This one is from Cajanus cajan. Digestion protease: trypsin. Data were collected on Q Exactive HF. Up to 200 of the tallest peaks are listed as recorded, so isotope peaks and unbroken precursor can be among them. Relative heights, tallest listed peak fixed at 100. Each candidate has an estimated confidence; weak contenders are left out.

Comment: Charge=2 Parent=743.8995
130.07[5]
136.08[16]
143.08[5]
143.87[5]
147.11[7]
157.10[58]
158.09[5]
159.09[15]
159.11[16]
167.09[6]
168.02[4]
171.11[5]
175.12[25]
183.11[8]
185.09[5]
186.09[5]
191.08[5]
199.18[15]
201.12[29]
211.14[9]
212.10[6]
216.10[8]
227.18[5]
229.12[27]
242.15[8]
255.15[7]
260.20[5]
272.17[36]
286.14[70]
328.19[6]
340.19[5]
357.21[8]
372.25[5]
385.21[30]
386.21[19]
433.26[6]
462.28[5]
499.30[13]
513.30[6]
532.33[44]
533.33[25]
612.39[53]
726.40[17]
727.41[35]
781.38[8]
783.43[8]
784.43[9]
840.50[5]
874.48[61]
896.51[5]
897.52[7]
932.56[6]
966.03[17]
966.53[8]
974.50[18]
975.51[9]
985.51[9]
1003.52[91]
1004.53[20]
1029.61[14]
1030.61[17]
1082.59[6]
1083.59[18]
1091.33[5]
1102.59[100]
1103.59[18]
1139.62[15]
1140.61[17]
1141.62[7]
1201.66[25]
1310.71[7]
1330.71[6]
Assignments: y1 +R at 175.12, y2 +P at 272.17, y4 +LN at 499.30, y5 +I at 612.39, y6 +D at 727.41, y7 +F at 874.48, y8 +E at 1003.52, y9 +V at 1102.59, y10 +V at 1201.66, y11 +E at 1330.71, b2 +GV at 157.10, b3 +E at 286.14, b4 +V at 385.21, y1-NH3 at 158.09, y2-NH3 at 255.15, y8-H2O at 985.51, a4 at 357.21, internal-IL-CO at 199.18, internal-VE-CO at 201.12, internal-NP at 212.10, internal-IL at 227.18, internal-VE at 229.12, internal-VEV at 328.19, y8 isotope at 1004.53, y9 isotope at 1103.59
Matches:
1. GVEVVEFDILNPR, probability 0.99
Theoretical neutral mass: 1485.7827 Da
Precursor error: +1.1 ppm
Intensity explained: 61%
Cleavages seen: 10 of 12
Protein match: 5-amino-6-(5-phosphoribosylamino)uracil reductase (KK1_018760, A0A151TAT0)
Protein's organism: Cajanus cajan
Observed mass: 1485.784 Da
Residues the ladder does not order: G1-V2, L10-N11